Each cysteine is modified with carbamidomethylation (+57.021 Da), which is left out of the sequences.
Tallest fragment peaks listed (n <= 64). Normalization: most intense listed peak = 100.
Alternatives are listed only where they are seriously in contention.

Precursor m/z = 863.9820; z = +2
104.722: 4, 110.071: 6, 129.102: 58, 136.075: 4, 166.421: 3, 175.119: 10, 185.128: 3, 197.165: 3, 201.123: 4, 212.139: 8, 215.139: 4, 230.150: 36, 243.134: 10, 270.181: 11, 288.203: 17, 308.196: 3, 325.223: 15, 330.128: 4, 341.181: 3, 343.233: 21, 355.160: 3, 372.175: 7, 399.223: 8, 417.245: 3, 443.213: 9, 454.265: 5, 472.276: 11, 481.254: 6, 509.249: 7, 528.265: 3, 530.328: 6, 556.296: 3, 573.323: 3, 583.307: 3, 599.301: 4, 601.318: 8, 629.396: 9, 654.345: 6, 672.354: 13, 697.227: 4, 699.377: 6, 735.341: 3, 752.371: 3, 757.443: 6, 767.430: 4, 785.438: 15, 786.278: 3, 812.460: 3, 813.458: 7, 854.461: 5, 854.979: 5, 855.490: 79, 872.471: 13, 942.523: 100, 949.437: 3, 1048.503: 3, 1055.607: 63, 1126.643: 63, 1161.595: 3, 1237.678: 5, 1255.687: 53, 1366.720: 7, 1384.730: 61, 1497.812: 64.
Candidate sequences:
#1 TKLEEALSPEVLELR	99%
Modified residues: none
Elemental formula: C76H131N19O26
Mass error: -1.1 ppm
Explained intensity: 83%
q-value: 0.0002
Protein: BolA-like protein 1 (BOLA1, Q9Y3E2)
Residues: 38-52
Protein's organism: Homo sapiens
Stretches of unproven order: P9-E10
Peak annotations: 175.119 y1 | 288.203 y2 | 417.245 y3 | 530.328 y4 | 629.396 y5 | 855.490 y7 | 942.523 y8 | 1055.607 y9 | 1126.643 y10 | 1255.687 y11 | 1384.730 y12 | 1497.812 y13 | 813.458 y14++ | 230.150 b2 | 343.233 b3 | 472.276 b4 | 601.318 b5 | 672.354 b6 | 785.438 b7 | 872.471 b8 | 1237.678 y11-H2O | 1366.720 y12-H2O | 212.139 b2-H2O | 325.223 b3-H2O | 454.265 b4-H2O | 583.307 b5-H2O | 654.345 b6-H2O | 767.430 b7-H2O | 854.461 b8-H2O | 573.323 a5 | 757.443 a7 | 854.979 parent-H2O++ | 185.128 internal-AL | 201.123 internal-LS | 215.139 internal-LE-CO | 243.134 internal-LE | 330.128 internal-EEA | 372.175 internal-LEE | 443.213 internal-LEEA

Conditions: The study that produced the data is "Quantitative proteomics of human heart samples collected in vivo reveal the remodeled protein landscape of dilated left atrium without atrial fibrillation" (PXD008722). Sample source (organism): Homo sapiens. Sample details: material: right atrium biopsy; clinical group: mitral valve regurgitation; fraction: 11. Enzyme used for proteolysis: trypsin. MS instrument: Q Exactive | fragmentation: HCD.